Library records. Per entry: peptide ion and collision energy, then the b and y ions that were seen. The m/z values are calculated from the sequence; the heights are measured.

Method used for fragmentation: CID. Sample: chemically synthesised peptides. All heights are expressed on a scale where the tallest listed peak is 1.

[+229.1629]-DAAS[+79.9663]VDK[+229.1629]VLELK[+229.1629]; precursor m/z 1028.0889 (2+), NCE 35
840.455 : 1.00 "b11++"
376.276 : 0.24 "y1"
855.994 : 0.17 "y11++"
1187.813 : 0.17 "y6"
489.360 : 0.10 "y2"
784.957 : 0.10 "y9++"
868.365 : 0.10 "b6"
594.410 : 0.09 "y6++"
345.197 : 0.06 "b1"
731.486 : 0.06 "y4"
830.555 : 0.06 "y5"
487.271 : 0.05 "b3"
618.402 : 0.05 "y3"
1710.981 : 0.05 "y11"
1302.840 : 0.04 "y7"
1401.908 : 0.04 "y8"
416.234 : 0.03 "b2"
701.458 : 0.03 "y8++"
783.913 : 0.03 "b10++"
820.475 : 0.03 "y10++"
1679.902 : 0.03 "b11"
613.315 : 0.02 "b7++"
1225.623 : 0.02 "b7"
1324.691 : 0.02 "b8"
1437.776 : 0.02 "b9"
1566.818 : 0.02 "b10"
651.924 : 0.01 "y7++"
654.270 : 0.01 "b4"
662.849 : 0.01 "b8++"
719.391 : 0.01 "b9++"
753.338 : 0.01 "b5"

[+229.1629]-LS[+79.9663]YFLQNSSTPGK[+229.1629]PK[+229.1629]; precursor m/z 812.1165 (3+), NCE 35
963.048 : 1.00 "y13++"
984.661 : 0.79 "y5"
492.834 : 0.73 "y5++"
473.328 : 0.67 "y2"
981.511 : 0.44 "b13++"
751.441 : 0.29 "y10++"
881.517 : 0.29 "y12++"
933.468 : 0.27 "b5"
543.358 : 0.19 "y6++"
630.390 : 0.19 "y8++"
687.411 : 0.19 "y9++"
343.254 : 0.12 "b1"
820.384 : 0.12 "b4"
1061.527 : 0.12 "b6"
376.276 : 0.10 "y1"
444.308 : 0.10 "y4++"
510.253 : 0.10 "b2"
586.874 : 0.10 "y7++"
830.586 : 0.10 "y3"
887.608 : 0.10 "y4"
1085.708 : 0.08 "y6"
1172.740 : 0.06 "y7"
415.797 : 0.04 "y3++"
673.316 : 0.04 "b3"
1030.037 : 0.04 "b14++"
1046.548 : 0.04 "y14++"
1175.570 : 0.04 "b7"
1259.772 : 0.02 "y8"
1373.815 : 0.02 "y9"

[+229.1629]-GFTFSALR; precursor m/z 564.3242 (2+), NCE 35
840.445 : 1.00 "b6"
953.529 : 0.52 "b7"
841.457 : 0.47 "y7"
769.408 : 0.38 "b5"
535.308 : 0.24 "b3"
175.119 : 0.23 "y1"
682.376 : 0.20 "b4"
694.388 : 0.18 "y6"
434.260 : 0.14 "b2"
593.341 : 0.13 "y5"
287.192 : 0.09 "b1"
446.272 : 0.07 "y4"
288.203 : 0.05 "y2"
359.240 : 0.04 "y3"
421.232 : 0.01 "y7++"

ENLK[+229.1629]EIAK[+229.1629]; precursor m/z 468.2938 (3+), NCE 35
447.313 : 1.00 "y2"
478.784 : 0.40 "b6++"
376.276 : 0.23 "y1"
422.242 : 0.15 "b5++"
514.303 : 0.14 "b7++"
560.397 : 0.14 "y3"
523.852 : 0.08 "y5++"
357.177 : 0.07 "b3"
689.440 : 0.07 "y4"
580.394 : 0.05 "y6++"
244.093 : 0.02 "b2"
280.702 : 0.02 "y3++"
714.435 : 0.02 "b4"
843.477 : 0.02 "b5"
345.223 : 0.01 "y4++"

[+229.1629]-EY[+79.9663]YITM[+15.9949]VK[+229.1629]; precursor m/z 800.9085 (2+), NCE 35
376.276 : 1.00 "y1"
723.427 : 0.64 "y4"
1225.541 : 0.59 "b7"
878.390 : 0.44 "b4"
765.306 : 0.32 "b3"
475.344 : 0.30 "y2"
622.380 : 0.21 "y3"
359.213 : 0.18 "b1"
1126.473 : 0.17 "b6"
1242.604 : 0.14 "y7"
836.511 : 0.12 "y5"
602.242 : 0.11 "b2"
979.438 : 0.11 "b5"
999.575 : 0.10 "y6"
418.759 : 0.02 "y5++"
500.291 : 0.01 "y6++"

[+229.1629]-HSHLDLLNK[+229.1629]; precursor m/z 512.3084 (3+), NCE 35
410.219 : 1.00 "b5++"
490.319 : 0.70 "y2"
466.761 : 0.66 "b6++"
603.403 : 0.29 "y3"
523.303 : 0.28 "b7++"
580.325 : 0.22 "b8++"
376.276 : 0.21 "y1"
352.706 : 0.15 "b4++"
296.164 : 0.13 "b3++"
591.320 : 0.12 "b3"
831.514 : 0.12 "y5"
716.487 : 0.09 "y4"
472.803 : 0.06 "y6++"
367.229 : 0.04 "b1"
454.261 : 0.04 "b2"
584.848 : 0.03 "y8++"
704.404 : 0.03 "b4"
541.332 : 0.02 "y7++"
819.431 : 0.02 "b5"
302.205 : 0.01 "y3++"
358.747 : 0.01 "y4++"
416.260 : 0.01 "y5++"
932.515 : 0.01 "b6"
944.598 : 0.01 "y6"

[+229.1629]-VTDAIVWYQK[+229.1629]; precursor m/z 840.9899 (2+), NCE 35
545.313 : 1.00 "b3"
1136.667 : 0.82 "y7"
729.434 : 0.64 "b5"
853.477 : 0.59 "y4"
952.545 : 0.53 "y5"
828.503 : 0.48 "b6"
667.398 : 0.46 "y3"
616.350 : 0.41 "b4"
1352.741 : 0.27 "y9"
504.334 : 0.25 "y2"
1014.582 : 0.22 "b7"
1065.629 : 0.19 "y6"
376.276 : 0.16 "y1"
329.239 : 0.14 "b1"
1177.646 : 0.12 "b8"
1251.693 : 0.09 "y8"
1305.704 : 0.09 "b9"
430.286 : 0.08 "b2"

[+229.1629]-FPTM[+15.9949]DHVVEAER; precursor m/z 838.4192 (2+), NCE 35
1299.600 : 1.00 "y11"
377.239 : 0.89 "b1"
375.199 : 0.27 "y3"
1501.719 : 0.27 "b11"
650.304 : 0.23 "y11++"
1301.640 : 0.23 "b9"
702.378 : 0.20 "y6"
751.363 : 0.20 "b11++"
603.310 : 0.18 "y5"
651.323 : 0.16 "b9++"
954.464 : 0.16 "y8"
586.802 : 0.12 "b8++"
1172.597 : 0.12 "b8"
575.339 : 0.11 "b3"
1073.529 : 0.11 "b7"
487.734 : 0.09 "b6++"
601.777 : 0.09 "y10++"
686.842 : 0.09 "b10++"
974.460 : 0.09 "b6"
474.291 : 0.05 "b2"
504.241 : 0.05 "y4"
839.437 : 0.05 "y7"
551.253 : 0.04 "y9++"
722.374 : 0.04 "b4"
1101.499 : 0.04 "y9"
1202.547 : 0.04 "y10"

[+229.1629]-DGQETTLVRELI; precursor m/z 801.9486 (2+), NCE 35
679.859 : 1.00 "b10++"
1258.700 : 0.85 "y11"
736.401 : 0.72 "b11++"
615.338 : 0.67 "b9++"
944.578 : 0.56 "y8"
1073.568 : 0.56 "b8"
659.320 : 0.51 "b4"
974.499 : 0.49 "b7"
345.197 : 0.44 "b1"
530.330 : 0.38 "y4"
843.530 : 0.33 "y7"
861.415 : 0.31 "b6"
742.482 : 0.18 "y6"
629.398 : 0.15 "y5"
760.367 : 0.15 "b5"
601.343 : 0.13 "y10++"
422.269 : 0.10 "y7++"
402.219 : 0.08 "b2"
1201.679 : 0.08 "y10"
371.745 : 0.03 "y6++"

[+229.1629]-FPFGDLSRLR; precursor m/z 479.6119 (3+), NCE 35
322.714 : 1.00 "y5++"
793.408 : 0.37 "b5"
377.239 : 0.18 "b1"
575.316 : 0.14 "b8++"
531.336 : 0.12 "y4"
530.799 : 0.11 "y9++"
631.858 : 0.11 "b9++"
175.119 : 0.06 "y1"
621.360 : 0.04 "b3"
288.203 : 0.03 "y2"
678.381 : 0.03 "b4"
266.172 : 0.02 "y4++"
380.227 : 0.02 "y6++"
644.420 : 0.02 "y5"
408.738 : 0.01 "y7++"